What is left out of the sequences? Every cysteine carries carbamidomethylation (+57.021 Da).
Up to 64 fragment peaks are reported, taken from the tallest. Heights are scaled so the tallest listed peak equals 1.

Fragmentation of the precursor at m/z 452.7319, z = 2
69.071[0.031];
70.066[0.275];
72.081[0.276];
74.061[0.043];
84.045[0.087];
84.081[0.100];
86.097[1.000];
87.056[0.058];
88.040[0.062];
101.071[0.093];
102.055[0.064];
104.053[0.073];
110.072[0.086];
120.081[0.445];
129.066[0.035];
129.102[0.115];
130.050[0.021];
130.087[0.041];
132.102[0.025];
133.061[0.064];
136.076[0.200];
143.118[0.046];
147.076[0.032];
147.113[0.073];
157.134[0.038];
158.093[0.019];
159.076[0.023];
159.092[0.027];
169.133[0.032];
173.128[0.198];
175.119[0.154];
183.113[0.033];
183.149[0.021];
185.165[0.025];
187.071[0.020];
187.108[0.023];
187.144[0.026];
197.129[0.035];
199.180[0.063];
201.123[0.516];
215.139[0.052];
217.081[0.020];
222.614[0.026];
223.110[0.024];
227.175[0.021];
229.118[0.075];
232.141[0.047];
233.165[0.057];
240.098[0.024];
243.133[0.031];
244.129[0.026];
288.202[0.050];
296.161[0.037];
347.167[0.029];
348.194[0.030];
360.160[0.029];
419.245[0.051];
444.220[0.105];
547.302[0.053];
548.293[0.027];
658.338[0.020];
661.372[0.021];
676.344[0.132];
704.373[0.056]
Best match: DIEQMLR (prob. 98%)
Elemental formula: C37H65N11O13S | Calculated mass: 903.4484 Da | Precursor error: +0.9 ppm | Backbone bonds with an ion: 5 of 6 | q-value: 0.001 | Protein: PX domain-containing protein (GL50803_007723, A8B343) | Measured neutral mass: 903.449 Da
Marked peaks:
* 175.119 = y1
* 288.202 = y2
* 419.245 = y3
* 547.302 = y4
* 676.344 = y5
* 229.118 = b2
* 158.093 = y1-NH3
* 658.338 = y5-H2O
* 88.040 = a1
* 201.123 = a2
* 444.220 = parent-NH3(2+)
* 215.139 = int. IE-CO
* 243.133 = int. IE
* 84.045 = immonium E-H2O
* 86.097 = immonium L/I
* 101.071 = immonium Q
* 102.055 = immonium E
* 104.053 = immonium M

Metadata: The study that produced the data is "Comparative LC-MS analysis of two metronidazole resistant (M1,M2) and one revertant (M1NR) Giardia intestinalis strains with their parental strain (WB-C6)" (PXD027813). The sample was obtained from Giardia lamblia ATCC 50803. Trophozoites grown to 80% confluence in TYI-S-33, PBS-washed pellets lysed in octyl glucopyranoside/6 M urea, reduced, alkylated, on-filter trypsin digest; label-free 150 min C18 reversed-phase gradient on Q Exactive Plus Orbitrap. Sample conditions: material: trophozoite cells; medium: TYI-S-33; strain: WB-C6; genotype: parental, metronidazole sensitive. Digested with trypsin. Acquired on Q Exactive Plus with HCD.